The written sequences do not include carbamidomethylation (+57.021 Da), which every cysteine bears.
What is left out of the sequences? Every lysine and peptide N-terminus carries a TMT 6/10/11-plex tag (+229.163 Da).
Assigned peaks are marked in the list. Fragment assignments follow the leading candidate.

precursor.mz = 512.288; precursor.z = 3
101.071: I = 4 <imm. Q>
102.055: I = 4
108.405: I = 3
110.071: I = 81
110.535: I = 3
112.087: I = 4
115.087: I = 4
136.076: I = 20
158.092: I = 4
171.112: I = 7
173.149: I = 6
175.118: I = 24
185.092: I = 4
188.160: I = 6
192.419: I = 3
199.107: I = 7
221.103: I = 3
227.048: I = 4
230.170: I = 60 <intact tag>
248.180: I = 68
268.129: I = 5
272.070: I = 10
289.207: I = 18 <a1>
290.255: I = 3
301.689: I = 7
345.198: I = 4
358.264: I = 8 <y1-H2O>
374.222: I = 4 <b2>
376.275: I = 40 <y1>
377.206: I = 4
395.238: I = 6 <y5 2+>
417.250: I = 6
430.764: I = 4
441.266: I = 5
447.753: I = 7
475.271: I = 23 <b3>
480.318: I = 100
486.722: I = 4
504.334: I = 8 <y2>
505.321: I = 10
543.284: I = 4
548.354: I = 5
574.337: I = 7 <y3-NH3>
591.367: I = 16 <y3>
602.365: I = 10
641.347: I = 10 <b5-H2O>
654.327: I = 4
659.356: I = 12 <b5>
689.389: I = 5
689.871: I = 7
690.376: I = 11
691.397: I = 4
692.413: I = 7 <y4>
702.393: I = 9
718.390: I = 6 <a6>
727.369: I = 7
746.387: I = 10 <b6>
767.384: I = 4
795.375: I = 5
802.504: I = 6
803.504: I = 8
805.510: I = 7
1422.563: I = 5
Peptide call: SGTPSSPTSQK
Reliability: confident
Modifications: only the fixed ones
Chemical formula: C59[13C]8H113N15[15N]2O23
Calculated mass: 1533.8404 Da
Explained intensity: 31%
Bonds covered: 8 of 10
From protein: Plasma kallikrein (KLKB1, A0A8C0NP43)
Position in protein: 712-722
Order not fixed by the main ion series: S1-G2, P4-S5

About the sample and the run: The sample under study is from Canis lupus. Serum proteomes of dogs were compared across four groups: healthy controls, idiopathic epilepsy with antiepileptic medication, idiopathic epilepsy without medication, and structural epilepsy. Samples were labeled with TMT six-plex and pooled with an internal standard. Sample conditions: material: serum. Proteins were digested with trypsin. The instrument used was Q Exactive.